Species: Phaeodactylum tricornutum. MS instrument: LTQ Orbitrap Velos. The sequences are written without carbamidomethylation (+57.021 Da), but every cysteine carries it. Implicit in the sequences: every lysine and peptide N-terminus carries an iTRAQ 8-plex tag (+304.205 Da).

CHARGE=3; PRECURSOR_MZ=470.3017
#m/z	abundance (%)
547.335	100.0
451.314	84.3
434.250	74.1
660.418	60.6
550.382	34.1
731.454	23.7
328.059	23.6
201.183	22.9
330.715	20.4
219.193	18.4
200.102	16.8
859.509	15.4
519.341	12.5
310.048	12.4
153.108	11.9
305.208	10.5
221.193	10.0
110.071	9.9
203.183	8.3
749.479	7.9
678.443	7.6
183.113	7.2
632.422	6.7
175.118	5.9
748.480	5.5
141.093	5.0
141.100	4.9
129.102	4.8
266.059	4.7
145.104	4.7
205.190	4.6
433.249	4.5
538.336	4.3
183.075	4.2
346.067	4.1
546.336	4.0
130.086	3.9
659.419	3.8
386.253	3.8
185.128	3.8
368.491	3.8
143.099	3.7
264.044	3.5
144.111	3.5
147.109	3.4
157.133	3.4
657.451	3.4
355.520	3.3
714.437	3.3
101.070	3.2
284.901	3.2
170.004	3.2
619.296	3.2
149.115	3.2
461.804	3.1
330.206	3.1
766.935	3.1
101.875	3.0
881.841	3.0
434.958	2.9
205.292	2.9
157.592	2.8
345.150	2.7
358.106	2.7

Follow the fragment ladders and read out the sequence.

For precursor m/z 470.3017 and charge 3+: neutral mass 1407.883 Da.

Start at 19.018 (water plus a proton) and follow the y series from the C-terminus:
y1 451.314: +432.296 = K(+304.21)
y2 550.382: +99.068 = V
y3 678.443: +128.061 = Q
y4 749.479: +71.036 = A
MH+ exceeds the last y ion by 659.41, corresponding to unidentified residues

b ladder from the N-terminus, baseline proton = 1.007:
b1 434.250: +433.243 = E with the terminal +304.21
b2 547.335: +113.085 = L/I
b3 660.418: +113.083 = L/I
b4 731.454: +71.036 = A
b5 859.509: +128.055 = Q
What is left from the last b ion to MH+ less water: 531.37 = maybe K(+304.21) + V; order not shown

The peptide assignment is EILAQVK, for which the calculated mass is 1407.891 Da. The steps do not tell L from I, so the letters chosen there are not shown by the ladders.

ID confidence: 99%
Annotated peaks: 101.070 imm(Q), 157.133 int LA-CO, 185.128 int LA, 200.102 int AQ, 305.208 intact tag, 434.250 b1, 451.314 y1, 519.341 a2, 547.335 b2, 550.382 y2, 632.422 a3, 660.418 b3, 678.443 y3, 731.454 b4, 749.479 y4, 859.509 b5